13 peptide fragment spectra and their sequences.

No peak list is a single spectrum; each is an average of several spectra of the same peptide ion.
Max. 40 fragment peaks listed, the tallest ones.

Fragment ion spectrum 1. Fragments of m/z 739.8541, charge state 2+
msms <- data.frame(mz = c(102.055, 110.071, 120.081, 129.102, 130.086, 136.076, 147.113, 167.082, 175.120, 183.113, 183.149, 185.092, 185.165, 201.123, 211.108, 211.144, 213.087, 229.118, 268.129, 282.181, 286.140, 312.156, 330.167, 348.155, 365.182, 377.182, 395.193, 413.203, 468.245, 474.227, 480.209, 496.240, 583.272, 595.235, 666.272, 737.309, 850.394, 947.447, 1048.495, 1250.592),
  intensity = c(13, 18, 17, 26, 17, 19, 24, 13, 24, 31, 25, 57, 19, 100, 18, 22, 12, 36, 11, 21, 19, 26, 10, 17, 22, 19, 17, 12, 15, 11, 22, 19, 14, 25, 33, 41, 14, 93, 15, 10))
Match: EVTTTPLAADDW[Dioxidation]K (99%)
Elemental formula: C64H99N15O25
Species: Escherichia coli
What each peak is: a1+ (102.055), y1-H2O+ (129.102), y1-NH3+ (130.086), y1+ (147.113), PL-CO internal (183.149), a2+ (201.123), b2-H2O+ (211.108), PL internal (211.144), b2+ (229.118), PLA internal (282.181), b3-H2O+ (312.156), b3+ (330.167), y2-NH3+ (348.155), y2+ (365.182), b4-H2O+ (413.203), PLAAD internal (468.245), y8++ (474.227), y3+ (480.209), PLAADD internal (583.272), y4+ (595.235), y5+ (666.272), y6+ (737.309), y7+ (850.394), y8+ (947.447), y9+ (1048.495), y11+ (1250.592)

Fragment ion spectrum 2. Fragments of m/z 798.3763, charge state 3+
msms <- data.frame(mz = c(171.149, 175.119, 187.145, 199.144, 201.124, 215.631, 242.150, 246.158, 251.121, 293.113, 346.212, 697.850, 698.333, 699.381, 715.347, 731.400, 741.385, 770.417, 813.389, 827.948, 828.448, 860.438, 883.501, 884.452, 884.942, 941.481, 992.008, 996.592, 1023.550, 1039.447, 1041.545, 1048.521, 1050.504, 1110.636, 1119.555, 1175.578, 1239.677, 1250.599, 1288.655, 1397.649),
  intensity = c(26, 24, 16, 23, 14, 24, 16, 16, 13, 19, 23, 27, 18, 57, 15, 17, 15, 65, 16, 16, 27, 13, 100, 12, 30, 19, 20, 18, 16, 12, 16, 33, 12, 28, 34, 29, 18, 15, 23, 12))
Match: YEEDN[Deamidated]SPLGVIGSFTYTEKSR (90%)
Elemental formula: C105H157N25O39
Species: Escherichia coli
What each peak is: y1+ (175.119), b2+ (293.113), y14-H2O++ (770.417), y15++ (827.948), y15++ isotope (828.448), y7+ (884.452), y10+ (1175.578), y11+ (1288.655)

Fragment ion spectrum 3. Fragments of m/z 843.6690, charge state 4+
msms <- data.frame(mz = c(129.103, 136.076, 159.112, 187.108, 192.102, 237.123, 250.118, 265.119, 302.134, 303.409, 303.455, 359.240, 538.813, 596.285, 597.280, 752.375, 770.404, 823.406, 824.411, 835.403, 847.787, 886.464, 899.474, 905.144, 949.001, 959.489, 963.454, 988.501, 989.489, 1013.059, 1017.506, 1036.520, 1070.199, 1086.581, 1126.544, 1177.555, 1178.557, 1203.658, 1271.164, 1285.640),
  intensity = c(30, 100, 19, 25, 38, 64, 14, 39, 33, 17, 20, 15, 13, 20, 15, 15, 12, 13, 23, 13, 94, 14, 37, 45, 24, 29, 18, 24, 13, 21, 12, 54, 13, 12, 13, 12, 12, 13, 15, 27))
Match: YTGSSYGDPANSFKVGSYTVVDALVRYDLAR (90%)
Elemental formula: C151H227N39O49
Species: Escherichia coli
What each peak is: immonium Y (136.076), a2+ (237.123), b2+ (265.119), y3+ (359.240), y9++ (538.813), y23+++ (847.787), y16++ (899.474), y25+++ (905.144), y17++ (949.001), y26+++ (959.489), y27+++ (988.501), y18++ (1013.059), y28+++ (1017.506), y29+++ (1036.520), y30+++ (1070.199), y19++ (1086.581), y23++ (1271.164)

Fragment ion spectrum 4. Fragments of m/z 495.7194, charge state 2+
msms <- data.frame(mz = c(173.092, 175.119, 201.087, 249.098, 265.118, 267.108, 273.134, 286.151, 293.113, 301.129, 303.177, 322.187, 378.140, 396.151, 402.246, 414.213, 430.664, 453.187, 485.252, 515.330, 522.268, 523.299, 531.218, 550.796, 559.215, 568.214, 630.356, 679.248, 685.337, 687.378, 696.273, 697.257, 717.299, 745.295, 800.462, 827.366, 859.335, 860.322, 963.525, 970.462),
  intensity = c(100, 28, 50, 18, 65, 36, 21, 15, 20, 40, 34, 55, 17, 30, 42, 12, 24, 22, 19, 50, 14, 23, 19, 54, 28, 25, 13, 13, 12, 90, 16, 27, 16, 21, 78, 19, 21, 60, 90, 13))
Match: YEEHWNL (90%)
Elemental formula: C46H59N11O14
Species: Escherichia coli
What each peak is: a2+ (265.118), b2+ (293.113), y3-H2O+ (414.213), a4+ (531.218), b4+ (559.215), a5+ (717.299), b5+ (745.295), y6+ (827.366), b6+ (859.335)

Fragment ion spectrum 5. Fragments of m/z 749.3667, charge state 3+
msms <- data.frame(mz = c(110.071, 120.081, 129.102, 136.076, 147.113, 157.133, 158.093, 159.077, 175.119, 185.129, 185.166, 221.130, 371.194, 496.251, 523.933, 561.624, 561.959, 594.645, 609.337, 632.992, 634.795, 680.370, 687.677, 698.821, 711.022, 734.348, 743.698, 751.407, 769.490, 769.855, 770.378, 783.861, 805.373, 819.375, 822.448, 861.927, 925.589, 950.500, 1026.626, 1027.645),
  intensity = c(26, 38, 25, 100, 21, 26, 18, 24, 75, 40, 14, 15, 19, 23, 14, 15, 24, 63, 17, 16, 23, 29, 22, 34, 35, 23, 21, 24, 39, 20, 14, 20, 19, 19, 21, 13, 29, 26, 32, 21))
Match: DAYDVLIVGSGPAGAAAAIYSAR, carrying a potassium ion in place of a proton (+37.956 Da) at an undetermined site (90%)
Species: Escherichia coli
What each peak is: immonium Y (136.076), y1-NH3+ (158.093), a2+ (159.077), y1+ (175.119), y4+ (496.251), y5+ (609.337), y20+++ (632.992), y6+ (680.370), y22+++ (711.022), precursor-NH3+++ (743.698), y7+ (751.407), y8+ (822.448), y10+ (950.500)

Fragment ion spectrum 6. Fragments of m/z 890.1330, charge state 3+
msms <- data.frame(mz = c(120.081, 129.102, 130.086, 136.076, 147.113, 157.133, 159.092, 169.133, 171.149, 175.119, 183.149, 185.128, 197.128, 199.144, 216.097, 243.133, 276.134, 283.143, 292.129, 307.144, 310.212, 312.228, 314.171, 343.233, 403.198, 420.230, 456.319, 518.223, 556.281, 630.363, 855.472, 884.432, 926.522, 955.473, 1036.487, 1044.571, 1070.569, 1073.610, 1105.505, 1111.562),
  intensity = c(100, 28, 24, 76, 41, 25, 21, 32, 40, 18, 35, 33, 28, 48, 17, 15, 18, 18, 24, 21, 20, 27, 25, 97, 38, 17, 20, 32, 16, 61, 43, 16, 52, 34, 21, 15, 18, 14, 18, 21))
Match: YFQGSFDFLPIVSQIAPQPILC[Carbamidomethyl]K (90%)
Elemental formula: C127H190N28O33S
What each peak is: immonium F (120.081), y1-H2O+ (129.102), y1-NH3+ (130.086), immonium Y (136.076), y1+ (147.113), IA-CO internal (157.133), IA internal (185.128), SQ internal (216.097), FQ internal (276.134), a2+ (283.143), GSF internal (292.129), y2+ (307.144), PIV internal (310.212), y3-NH3+ (403.198), y3+ (420.230), y5+ (630.363), y7+ (855.472), y8+ (926.522), b9+ (1105.505)

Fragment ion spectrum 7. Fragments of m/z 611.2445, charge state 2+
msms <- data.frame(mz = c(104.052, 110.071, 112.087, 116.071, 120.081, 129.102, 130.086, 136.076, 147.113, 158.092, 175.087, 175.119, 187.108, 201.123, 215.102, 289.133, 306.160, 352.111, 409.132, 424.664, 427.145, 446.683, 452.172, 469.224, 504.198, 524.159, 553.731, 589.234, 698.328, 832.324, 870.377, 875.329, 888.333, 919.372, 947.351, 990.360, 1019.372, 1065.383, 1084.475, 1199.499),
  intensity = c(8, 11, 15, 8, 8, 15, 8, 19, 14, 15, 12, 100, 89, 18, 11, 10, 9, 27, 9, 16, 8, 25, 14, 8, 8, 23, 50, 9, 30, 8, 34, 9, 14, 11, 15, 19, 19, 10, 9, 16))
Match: DVDGDQTYMR, carrying a sodium ion in place of a proton (+21.982 Da) at an undetermined site (99%)
Species: Escherichia coli
What each peak is: immonium M (104.052), immonium R-NH3 (112.087), immonium Y (136.076), y1-NH3+ (158.092), y1+ (175.119), a2+ (187.108), b2+ (215.102), y2-NH3+ (289.133), y2+ (306.160), b3+ (352.111), b4+ (409.132), y3+ (469.224), y8++ (504.198), b5+ (524.159), y9++ (553.731), y5+ (698.328), y7+ (870.377), y8-NH3+ (990.360)

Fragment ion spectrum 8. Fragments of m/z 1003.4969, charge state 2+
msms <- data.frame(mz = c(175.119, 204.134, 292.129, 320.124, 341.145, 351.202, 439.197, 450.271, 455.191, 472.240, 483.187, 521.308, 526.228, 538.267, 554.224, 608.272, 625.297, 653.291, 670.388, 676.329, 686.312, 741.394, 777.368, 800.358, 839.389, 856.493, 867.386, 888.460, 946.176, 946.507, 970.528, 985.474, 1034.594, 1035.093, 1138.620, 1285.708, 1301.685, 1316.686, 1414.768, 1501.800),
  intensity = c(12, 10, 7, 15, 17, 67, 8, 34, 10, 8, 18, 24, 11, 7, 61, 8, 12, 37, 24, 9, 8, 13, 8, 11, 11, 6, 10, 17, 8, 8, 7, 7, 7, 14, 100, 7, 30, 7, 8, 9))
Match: YPDQ[Deamidated]SLYPANSVPAVVER (99%)
Elemental formula: C90H136N22O30
Species: Escherichia coli
What each peak is: y1+ (175.119), y6+ (670.388), y8+ (856.493), y9+ (970.528), y11+ (1138.620), y12+ (1301.685), y13+ (1414.768), y14+ (1501.800)

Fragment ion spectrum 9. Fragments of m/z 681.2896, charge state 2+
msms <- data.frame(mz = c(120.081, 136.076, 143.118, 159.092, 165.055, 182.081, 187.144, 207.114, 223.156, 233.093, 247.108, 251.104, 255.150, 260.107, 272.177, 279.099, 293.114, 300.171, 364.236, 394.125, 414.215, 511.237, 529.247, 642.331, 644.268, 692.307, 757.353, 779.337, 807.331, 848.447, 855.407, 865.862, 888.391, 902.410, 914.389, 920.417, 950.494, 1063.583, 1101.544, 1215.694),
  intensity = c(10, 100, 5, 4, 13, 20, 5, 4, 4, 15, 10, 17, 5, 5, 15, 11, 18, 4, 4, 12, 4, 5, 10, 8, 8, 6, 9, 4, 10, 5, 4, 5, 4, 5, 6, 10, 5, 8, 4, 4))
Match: YDDYLHLMEY (99%)
Elemental formula: C63H84N12O20S
What each peak is: immonium Y (136.076), y1+ (182.081), a2+ (251.104), b2+ (279.099), y2-H2O+ (293.114), LHL internal (364.236), b3+ (394.125), YLH internal (414.215), HLME internal (511.237), DYLH internal (529.247), y5+ (692.307), a6+ (779.337), b6+ (807.331), b7-H2O+ (902.410), b7+ (920.417)

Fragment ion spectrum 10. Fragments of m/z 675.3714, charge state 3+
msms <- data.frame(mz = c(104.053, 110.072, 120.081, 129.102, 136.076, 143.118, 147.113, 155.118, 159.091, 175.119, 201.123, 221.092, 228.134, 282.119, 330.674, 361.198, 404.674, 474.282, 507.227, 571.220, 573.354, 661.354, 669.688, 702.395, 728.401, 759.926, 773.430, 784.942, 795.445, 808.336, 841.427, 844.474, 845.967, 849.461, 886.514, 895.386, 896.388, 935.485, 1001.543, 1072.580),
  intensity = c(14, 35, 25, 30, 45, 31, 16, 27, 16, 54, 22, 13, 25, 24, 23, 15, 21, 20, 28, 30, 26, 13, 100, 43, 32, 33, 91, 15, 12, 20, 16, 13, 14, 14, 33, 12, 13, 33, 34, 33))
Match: YGITAPIDVHLMVKPVDR (90%)
Elemental formula: C92H150N24O25S
Species: Escherichia coli
What each peak is: immonium M (104.053), immonium H (110.072), immonium Y (136.076), y1+ (175.119), b2+ (221.092), y12-H2O++ (702.395), y13++ (759.926), y14++ (795.445), y7+ (844.474), y15++ (845.967)

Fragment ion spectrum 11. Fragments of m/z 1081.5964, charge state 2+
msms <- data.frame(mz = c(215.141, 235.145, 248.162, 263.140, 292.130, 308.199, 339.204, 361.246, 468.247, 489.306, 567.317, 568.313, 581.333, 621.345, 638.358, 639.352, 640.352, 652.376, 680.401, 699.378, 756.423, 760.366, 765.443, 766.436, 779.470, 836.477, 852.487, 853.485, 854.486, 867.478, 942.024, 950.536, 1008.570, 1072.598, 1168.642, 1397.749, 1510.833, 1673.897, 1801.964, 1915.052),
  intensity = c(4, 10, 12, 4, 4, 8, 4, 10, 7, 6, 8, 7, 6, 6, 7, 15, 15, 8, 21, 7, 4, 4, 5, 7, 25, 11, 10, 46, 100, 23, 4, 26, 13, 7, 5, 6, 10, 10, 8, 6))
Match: YVPEDRPIVVTGALYQLTK (99%)
Elemental formula: C100H160N24O29
What each peak is: a2+ (235.145), y2+ (248.162), b2+ (263.140), y3+ (361.246), y4+ (489.306), b13++ (699.378), b6+ (760.366), y17-NH3++ (942.024), y17++ (950.536), precursor-H2O++ (1072.598), b10+ (1168.642), b13+ (1397.749), b14+ (1510.833), b15+ (1673.897), b16+ (1801.964), b17+ (1915.052)

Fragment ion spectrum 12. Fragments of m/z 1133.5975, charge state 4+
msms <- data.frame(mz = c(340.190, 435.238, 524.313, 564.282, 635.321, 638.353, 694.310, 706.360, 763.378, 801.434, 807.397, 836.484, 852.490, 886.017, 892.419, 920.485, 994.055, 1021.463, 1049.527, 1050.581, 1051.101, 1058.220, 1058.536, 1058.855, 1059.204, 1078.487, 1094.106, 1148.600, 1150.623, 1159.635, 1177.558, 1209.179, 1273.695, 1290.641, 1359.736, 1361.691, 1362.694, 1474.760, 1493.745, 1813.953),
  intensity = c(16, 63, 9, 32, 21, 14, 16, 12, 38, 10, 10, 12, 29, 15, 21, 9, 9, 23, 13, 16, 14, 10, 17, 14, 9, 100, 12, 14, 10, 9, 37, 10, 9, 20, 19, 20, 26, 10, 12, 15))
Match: WKATDLFLKDIQVLVSELSMVEATPELLALVGEEGAAEPYR (99%)
Elemental formula: C206H328N48O64S
Species: Escherichia coli
What each peak is: PEL internal (340.190), y3+ (435.238), PELLA internal (524.313), y4+ (564.282), y5+ (635.321), y6+ (706.360), y7+ (763.378), b14++ (836.484), b15++ (886.017), y8+ (892.419), b17++ (994.055), y9+ (1021.463), y20-NH3++ (1049.527), y10+ (1078.487), b19++ (1094.106), b20-H2O++ (1150.623), b20++ (1159.635), y11+ (1177.558), b21++ (1209.179), b22++ (1273.695), y12+ (1290.641), b24++ (1359.736), y13+ (1361.691), y13+ isotope (1362.694), y14+ (1474.760), y17+ (1813.953)

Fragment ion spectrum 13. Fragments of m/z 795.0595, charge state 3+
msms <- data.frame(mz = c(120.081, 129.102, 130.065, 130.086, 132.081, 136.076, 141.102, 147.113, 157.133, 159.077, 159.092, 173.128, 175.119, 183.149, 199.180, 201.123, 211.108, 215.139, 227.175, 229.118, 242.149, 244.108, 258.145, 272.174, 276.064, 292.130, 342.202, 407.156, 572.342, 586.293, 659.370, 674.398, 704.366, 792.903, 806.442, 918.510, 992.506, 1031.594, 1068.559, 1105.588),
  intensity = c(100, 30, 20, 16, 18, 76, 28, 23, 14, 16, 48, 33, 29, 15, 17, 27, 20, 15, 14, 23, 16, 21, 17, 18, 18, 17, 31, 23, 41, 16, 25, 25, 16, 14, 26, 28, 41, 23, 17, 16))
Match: YQDLAILWN[Deamidated]C[Carbamidomethyl]LGEFSPSLQK (90%)
Elemental formula: C109H163N25O33S
What each peak is: immonium F (120.081), y1-H2O+ (129.102), y1-NH3+ (130.086), immonium Y (136.076), y1+ (147.113), immonium W (159.092), SL-CO internal (173.128), IL-CO internal (199.180), SL internal (201.123), IL internal (227.175), DL internal (229.118), LQ internal (242.149), y2-NH3+ (258.145), N[Deamidated]C[Carbamidomethyl] internal (276.064), b2+ (292.130), b3+ (407.156), y5+ (572.342), y6+ (659.370), b6+ (704.366), y7+ (806.442), y9+ (992.506), y10+ (1105.588)

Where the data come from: The origin of the sample is Escherichia coli. The data were collected using HCD fragmentation.